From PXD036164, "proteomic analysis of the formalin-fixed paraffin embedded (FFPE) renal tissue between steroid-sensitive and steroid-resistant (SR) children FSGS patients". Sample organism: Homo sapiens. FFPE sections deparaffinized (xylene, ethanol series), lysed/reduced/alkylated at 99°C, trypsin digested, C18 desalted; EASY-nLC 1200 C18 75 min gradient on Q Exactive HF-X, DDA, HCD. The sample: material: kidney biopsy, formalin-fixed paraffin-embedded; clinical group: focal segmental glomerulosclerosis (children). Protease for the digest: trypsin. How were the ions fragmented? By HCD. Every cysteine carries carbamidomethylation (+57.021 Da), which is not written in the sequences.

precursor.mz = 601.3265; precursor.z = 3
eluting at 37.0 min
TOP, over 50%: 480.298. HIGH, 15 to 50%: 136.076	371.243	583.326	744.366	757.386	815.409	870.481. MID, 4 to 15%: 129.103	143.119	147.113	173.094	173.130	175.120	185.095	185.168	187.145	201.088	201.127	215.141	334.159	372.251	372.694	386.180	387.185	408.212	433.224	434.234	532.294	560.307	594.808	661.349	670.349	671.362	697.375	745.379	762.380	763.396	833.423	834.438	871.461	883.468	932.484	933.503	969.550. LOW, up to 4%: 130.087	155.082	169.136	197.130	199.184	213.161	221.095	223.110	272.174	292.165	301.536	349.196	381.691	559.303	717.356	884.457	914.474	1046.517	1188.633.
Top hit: [+27.9949]-HPAVVETAVISSPDPVR
Confidence in the match: probable
Modified residues: formylation on the N-terminus
Chemical formula: C79H128N22O26
Monoisotopic mass: 1800.9370 Da
Precursor mass error: +11.5 ppm
Matched intensity: 48%
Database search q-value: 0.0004
Measured neutral mass: 1800.958 Da
Order not shown by the fragments: H1-A3, E6-T7, P13-D14, P15-V16
Matched peaks: 155.082 is internal TA-H2O, 169.136 is internal PV-CO, 173.094 is internal TA, 173.130 is internal IS-CO, 175.120 is y1, 185.095 is internal SP, 197.130 is internal PV, 201.127 is internal IS, 213.161 is internal VI, 292.165 is y5^2+, 334.159 is b3, 371.243 is y3, 372.694 is b7-H2O^2+, 381.691 is b7^2+, 408.212 is b8-H2O^2+, 433.224 is b4, 532.294 is b5, 583.326 is y5, 670.349 is y6, 744.366 is b7-H2O, 757.386 is y7, 762.380 is b7, 815.409 is b8-H2O, 833.423 is b8, 870.481 is y8, 914.474 is b9-H2O, 932.484 is b9, 969.550 is y9